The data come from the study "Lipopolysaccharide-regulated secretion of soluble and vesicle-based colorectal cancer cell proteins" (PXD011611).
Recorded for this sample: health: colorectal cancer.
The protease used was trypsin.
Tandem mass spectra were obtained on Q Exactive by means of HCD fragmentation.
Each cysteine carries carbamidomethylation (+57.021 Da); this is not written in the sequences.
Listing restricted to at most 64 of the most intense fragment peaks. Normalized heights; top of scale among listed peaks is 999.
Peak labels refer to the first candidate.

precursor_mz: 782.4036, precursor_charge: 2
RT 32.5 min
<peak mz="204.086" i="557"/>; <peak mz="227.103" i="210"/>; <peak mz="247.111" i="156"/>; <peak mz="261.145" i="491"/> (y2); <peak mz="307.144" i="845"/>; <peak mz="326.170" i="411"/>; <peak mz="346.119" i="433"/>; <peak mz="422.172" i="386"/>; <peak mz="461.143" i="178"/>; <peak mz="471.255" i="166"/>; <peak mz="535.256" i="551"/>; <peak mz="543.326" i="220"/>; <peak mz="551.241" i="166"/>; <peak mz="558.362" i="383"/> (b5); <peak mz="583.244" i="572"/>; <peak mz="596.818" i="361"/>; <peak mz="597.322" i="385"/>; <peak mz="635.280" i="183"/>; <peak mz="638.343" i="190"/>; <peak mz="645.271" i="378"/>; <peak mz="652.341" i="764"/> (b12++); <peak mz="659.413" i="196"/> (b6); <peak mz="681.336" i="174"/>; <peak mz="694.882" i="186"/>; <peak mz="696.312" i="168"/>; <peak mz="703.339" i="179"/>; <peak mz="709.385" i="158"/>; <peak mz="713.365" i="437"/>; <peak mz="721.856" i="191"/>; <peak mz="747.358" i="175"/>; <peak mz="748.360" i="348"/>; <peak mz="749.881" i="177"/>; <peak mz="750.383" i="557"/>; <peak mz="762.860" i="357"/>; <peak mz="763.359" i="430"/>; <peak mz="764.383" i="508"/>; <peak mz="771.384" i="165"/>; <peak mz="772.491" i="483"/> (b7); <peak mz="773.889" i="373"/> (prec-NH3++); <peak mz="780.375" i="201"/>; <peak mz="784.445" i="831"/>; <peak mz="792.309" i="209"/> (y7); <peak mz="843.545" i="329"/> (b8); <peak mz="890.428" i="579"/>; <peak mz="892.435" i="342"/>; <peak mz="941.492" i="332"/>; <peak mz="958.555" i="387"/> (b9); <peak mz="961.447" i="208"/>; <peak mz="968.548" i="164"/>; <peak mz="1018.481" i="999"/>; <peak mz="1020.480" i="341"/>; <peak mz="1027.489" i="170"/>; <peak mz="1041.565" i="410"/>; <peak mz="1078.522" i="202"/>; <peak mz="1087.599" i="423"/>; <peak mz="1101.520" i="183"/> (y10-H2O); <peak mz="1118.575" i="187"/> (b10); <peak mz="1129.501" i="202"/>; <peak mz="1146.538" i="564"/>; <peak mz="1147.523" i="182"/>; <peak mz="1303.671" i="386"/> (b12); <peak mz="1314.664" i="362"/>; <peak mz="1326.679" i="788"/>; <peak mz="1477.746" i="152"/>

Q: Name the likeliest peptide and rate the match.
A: TSKKITIADCGQLE [high]

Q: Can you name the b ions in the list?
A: b5, b6, b7, b8, b9, b10 and b12.

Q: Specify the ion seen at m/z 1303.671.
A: Assignment for m/z 1303.671: b12, i.e. the first 12 residues (TSKKITIADCGQ), charge 1+.

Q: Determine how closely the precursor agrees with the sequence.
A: The theoretical value, m/z 782.4060, yields a relative error of -3.0 ppm.

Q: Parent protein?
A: Peptidyl-prolyl cis-trans isomerase A (PPIA, P62937), residues 152 to 165.